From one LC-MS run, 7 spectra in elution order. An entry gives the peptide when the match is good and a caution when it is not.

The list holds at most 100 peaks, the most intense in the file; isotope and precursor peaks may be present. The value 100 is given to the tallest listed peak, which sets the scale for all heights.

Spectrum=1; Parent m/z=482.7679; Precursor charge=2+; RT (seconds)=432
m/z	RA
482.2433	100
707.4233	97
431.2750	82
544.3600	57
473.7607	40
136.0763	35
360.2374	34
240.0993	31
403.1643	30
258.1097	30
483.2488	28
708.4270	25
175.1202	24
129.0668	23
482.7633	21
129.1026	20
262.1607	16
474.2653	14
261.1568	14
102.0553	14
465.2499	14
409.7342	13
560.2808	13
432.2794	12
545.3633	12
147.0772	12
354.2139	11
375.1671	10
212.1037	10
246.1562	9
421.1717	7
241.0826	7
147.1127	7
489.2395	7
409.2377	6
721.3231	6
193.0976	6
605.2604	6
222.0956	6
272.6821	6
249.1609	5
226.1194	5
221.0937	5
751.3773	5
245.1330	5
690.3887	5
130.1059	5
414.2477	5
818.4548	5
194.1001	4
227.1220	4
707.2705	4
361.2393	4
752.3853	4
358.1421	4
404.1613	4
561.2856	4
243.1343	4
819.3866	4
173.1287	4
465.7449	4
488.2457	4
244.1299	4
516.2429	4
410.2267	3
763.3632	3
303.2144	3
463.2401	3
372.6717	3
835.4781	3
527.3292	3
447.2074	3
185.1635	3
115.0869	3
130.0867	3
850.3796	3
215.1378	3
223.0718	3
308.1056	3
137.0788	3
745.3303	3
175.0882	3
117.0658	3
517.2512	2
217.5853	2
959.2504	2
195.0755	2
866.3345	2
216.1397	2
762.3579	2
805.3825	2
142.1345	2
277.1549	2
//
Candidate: EQYLAGKR [98%]
Precursor mass error: +7.7 ppm
Observed mass: 963.521 Da
Annotated peaks: y6 at 707.4233 | y4 at 431.2750 | y5 at 544.3600 | p-18^2+ at 473.7607 | Y immonium at 136.0763 | y3 at 360.2374 | b2-18 at 240.0993 | b3-18 at 403.1643 | b2 at 258.1097 | y6 iso1 at 708.4270 | y1 at 175.1202 | AG internal at 129.0668 | p^2+ at 482.7633 | p-18^2+ iso1 at 474.2653 | a1 at 102.0553 | y7-17^2+ at 409.7342 | y4 iso1 at 432.2794 | y5 iso1 at 545.3633 | y6^2+ at 354.2139 | b3 at 421.1717 | b2-17 at 241.0826 | y5^2+ at 272.6821 | YL-28 internal at 249.1609 | y6-17 at 690.3887 | y4-17 at 414.2477 | y7-17 at 818.4548 | y3 iso1 at 361.2393 | b4-18 at 516.2429 | y2 at 303.2144 | y7 at 835.4781 | y5-17 at 527.3292 | Y immonium iso1 at 137.0788 | b4-18 iso1 at 517.2512 | YL internal at 277.1549

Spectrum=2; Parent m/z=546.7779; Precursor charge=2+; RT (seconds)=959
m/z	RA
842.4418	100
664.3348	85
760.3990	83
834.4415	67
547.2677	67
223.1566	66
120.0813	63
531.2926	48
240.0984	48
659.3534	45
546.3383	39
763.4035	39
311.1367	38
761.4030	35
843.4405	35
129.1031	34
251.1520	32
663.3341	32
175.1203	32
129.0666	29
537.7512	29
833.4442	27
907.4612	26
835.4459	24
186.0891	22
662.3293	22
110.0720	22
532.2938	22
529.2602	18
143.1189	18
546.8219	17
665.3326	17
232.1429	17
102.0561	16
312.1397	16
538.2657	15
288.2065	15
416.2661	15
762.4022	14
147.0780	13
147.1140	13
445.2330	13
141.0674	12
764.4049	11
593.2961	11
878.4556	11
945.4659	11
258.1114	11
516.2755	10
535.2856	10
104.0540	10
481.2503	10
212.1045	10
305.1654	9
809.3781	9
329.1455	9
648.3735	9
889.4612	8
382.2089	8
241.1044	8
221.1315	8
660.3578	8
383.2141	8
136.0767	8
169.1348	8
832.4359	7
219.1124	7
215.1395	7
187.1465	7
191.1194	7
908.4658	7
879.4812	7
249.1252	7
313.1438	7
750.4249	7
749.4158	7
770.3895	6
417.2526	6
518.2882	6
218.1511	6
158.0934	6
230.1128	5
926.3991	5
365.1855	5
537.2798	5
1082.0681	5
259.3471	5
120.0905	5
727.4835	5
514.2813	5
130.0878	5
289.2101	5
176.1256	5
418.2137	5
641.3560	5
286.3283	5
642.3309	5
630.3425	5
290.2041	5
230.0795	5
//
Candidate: GGAFTQDQLR [99%]
Precursor mass error: +4.8 ppm
Observed mass: 1091.541 Da
Annotated peaks: y6 at 760.3990 | F immonium at 120.0813 | y4 at 531.2926 | y5 at 659.3534 | y6 iso1 at 761.4030 | y1 at 175.1203 | y7 at 907.4612 | b3 at 186.0891 | y4 iso1 at 532.2938 | p-17^2+ at 538.2657 | y2 at 288.2065 | y3 at 416.2661 | y6 iso2 at 762.4022 | y7-18^2+ at 445.2330 | y8-17^2+ at 481.2503 | y7-18 at 889.4612 | y5 iso1 at 660.3578 | y7 iso1 at 908.4658 | a3 at 158.0934 | y2 iso1 at 289.2101 | y1 iso1 at 176.1256 | y5-17 at 642.3309

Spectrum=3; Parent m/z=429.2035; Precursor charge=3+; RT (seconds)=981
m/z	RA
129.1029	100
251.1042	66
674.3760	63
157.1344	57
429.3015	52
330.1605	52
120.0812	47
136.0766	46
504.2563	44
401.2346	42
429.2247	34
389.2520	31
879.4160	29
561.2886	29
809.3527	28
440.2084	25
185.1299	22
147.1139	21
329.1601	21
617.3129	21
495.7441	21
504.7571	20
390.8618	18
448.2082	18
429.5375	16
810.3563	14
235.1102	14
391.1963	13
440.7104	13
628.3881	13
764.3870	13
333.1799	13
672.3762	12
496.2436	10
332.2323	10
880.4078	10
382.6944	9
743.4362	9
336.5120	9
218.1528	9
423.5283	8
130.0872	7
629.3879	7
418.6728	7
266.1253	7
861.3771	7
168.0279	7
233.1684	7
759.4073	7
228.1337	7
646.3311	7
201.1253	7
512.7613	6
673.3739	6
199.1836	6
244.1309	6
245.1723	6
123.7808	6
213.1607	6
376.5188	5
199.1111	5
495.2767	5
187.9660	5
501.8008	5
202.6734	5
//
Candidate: unknown
Observed mass: 1284.589 Da

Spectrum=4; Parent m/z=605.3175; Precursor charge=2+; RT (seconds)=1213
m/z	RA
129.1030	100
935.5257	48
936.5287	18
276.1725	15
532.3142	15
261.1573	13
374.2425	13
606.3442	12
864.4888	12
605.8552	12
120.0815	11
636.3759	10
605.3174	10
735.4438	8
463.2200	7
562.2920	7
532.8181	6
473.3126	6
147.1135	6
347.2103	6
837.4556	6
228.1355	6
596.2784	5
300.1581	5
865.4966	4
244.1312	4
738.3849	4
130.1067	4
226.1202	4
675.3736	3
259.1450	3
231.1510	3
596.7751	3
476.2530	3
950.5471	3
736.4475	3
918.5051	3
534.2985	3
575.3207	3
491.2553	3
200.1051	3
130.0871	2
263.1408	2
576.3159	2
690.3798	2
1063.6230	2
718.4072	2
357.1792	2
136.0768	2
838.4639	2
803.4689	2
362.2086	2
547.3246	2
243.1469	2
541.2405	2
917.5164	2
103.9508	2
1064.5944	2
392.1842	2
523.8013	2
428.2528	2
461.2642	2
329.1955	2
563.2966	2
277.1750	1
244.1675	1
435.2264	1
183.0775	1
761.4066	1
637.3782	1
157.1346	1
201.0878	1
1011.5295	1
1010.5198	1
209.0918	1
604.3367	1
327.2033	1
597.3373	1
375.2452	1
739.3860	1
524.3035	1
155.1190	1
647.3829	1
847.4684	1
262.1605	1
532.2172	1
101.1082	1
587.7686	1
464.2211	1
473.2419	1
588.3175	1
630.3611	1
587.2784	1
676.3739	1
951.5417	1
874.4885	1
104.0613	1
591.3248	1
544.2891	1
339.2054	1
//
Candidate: AQYEPTLYPK [50%]
Observed mass: 1208.620 Da
Annotated peaks: y1-18 at 129.1030 | p^2+ at 605.3174 | y1 at 147.1135 | y1-18 iso1 at 130.1067 | b2 at 200.1051 | y1-17 at 130.0871 | y6 at 718.4072 | Y immonium at 136.0768 | y2 at 244.1675 | b2-17 at 183.0775 | y8 iso1 at 1011.5295 | y8 at 1010.5198 | y7 at 847.4684 | K immonium at 101.1082
Probable second peptide in the scan: FKAEVYVLNK/2 at m/z 605.85, with y2 at 261.1573 | b2 at 276.1725 | b3 at 347.2103 | y3 at 374.2425 | y4 at 473.3126 | b4 at 476.2530 | b5 at 575.3207 | y5 at 636.3759 | y6 at 735.4438 | b6 at 738.3849 | b7 at 837.4556 | y7 at 864.4888 | y8 at 935.5257 | b8 at 950.5471 | y9 at 1063.6230

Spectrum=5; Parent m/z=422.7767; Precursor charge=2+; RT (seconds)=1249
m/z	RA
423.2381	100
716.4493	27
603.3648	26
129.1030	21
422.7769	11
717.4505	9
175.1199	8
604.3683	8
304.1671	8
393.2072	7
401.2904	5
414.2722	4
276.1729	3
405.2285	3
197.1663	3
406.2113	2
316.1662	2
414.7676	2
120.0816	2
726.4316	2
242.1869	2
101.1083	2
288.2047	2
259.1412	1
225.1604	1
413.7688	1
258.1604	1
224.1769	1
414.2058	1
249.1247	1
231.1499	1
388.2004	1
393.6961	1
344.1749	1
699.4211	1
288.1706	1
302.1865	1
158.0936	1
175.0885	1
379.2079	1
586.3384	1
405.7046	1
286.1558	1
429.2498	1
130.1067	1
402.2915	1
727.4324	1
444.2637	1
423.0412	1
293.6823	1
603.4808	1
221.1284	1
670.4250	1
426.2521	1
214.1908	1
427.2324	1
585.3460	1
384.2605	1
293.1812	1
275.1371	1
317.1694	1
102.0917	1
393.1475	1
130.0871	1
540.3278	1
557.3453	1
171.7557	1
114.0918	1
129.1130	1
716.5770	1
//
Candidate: KLLAMLR [50%]; alternatively KLIAMLR [5%]
Observed mass: 843.539 Da
Annotated peaks (top candidate): y6 at 716.4493 | y5 at 603.3648 | p^2+ at 422.7769 | y6 iso1 at 717.4505 | y1 at 175.1199 | y5 iso1 at 604.3683 | b2 at 242.1869 | a1 at 101.1083 | y2 at 288.2047 | b2-17 at 225.1604 | p-18^2+ at 413.7688 | b2-18 at 224.1769 | y6-17 at 699.4211 | y5^2+ at 302.1865 | y1-17 at 158.0936 | y5-17 at 586.3384 | b6 at 670.4250 | a2 at 214.1908 | b5-17 at 540.3278 | b5 at 557.3453 | R immonium at 129.1130

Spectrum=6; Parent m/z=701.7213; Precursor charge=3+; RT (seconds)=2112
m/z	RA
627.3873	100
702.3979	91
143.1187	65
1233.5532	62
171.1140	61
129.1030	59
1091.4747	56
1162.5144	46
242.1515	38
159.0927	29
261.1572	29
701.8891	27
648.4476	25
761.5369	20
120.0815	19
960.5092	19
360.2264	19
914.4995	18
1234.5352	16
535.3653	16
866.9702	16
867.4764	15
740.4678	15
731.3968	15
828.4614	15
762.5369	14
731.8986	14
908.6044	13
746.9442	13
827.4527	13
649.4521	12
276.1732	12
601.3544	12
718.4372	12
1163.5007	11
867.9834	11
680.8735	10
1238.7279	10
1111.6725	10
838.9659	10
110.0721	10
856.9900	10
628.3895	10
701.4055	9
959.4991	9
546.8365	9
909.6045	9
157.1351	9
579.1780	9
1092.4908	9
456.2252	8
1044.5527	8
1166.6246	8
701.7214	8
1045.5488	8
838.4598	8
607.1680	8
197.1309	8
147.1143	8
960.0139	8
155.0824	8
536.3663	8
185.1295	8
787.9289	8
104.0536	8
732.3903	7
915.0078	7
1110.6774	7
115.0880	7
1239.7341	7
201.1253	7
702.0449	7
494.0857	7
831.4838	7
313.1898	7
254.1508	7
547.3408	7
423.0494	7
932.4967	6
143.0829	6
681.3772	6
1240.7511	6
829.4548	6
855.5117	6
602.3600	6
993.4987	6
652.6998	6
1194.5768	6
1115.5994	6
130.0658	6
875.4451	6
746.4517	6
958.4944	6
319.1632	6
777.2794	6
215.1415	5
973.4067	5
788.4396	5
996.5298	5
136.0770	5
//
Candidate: IAWGTLTTEAGEVRVLGMAK [90%]
Precursor mass error: +10.8 ppm
Observed mass: 2102.142 Da
Annotated peaks: y1-18 at 129.1030 | W immonium at 159.0927 | y17^2+ at 866.9702 | y17^2+ iso1 at 867.4764 | y14^2+ at 731.3968 | y14^2+ iso1 at 731.8986 | y6-17 at 601.3544 | y17^2+ iso2 at 867.9834 | y13^2+ at 680.8735 | y16^2+ iso1 at 838.9659 | a2 at 157.1351 | b10 at 1044.5527 | p^3+ at 701.7214 | b10 iso1 at 1045.5488 | y16^2+ at 838.4598 | y1 at 147.1143 | y18^2+ at 960.0139 | b2 at 185.1295 | y15^2+ at 787.9289 | M immonium at 104.0536 | y2-17 at 201.1253 | y13^2+ iso1 at 681.3772 | y6-17 iso1 at 602.3600

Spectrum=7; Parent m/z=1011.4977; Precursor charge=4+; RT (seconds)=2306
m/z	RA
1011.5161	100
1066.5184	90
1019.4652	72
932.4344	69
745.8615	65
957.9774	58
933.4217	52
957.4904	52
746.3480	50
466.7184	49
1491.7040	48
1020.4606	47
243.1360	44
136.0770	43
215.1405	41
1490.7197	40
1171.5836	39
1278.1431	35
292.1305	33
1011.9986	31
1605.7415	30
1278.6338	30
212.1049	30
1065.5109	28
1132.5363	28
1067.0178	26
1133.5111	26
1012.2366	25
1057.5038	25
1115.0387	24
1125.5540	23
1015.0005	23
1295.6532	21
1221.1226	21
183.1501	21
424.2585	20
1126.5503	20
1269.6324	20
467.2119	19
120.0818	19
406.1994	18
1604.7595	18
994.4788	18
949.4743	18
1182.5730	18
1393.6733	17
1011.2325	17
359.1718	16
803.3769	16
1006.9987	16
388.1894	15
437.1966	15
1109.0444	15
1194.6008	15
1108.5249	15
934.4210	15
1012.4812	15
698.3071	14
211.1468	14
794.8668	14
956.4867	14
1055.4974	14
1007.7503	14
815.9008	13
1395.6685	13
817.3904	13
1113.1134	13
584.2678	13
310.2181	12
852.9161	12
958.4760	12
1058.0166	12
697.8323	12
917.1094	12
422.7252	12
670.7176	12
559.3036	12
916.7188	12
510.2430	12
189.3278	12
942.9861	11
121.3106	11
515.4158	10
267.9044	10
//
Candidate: none found
Observed mass: 4041.962 Da
Seems to contain ions of: EIYQPWHTFKDNVGISTDPIVNPNFISPHNFMMR/4 at m/z 1012.00, with b2 at 243.1360 | b3 at 406.1994 | y3 at 437.1966 | y4 at 584.2678 | y5 at 698.3071 | b6 at 817.3904 | b8 at 1055.4974 | y9 at 1132.5363

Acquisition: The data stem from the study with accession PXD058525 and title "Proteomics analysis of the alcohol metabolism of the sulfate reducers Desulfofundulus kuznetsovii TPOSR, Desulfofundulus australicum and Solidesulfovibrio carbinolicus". Sample conditions: material: cells; genotype: wild type; treatment: electron donor: ethanol; dose: 20 mM; medium: sulfate basal medium with cobalt and vitamin B12; time: mid-exponential phase. Digest: trypsin. Acquisition: HCD on Orbitrap Exploris 480.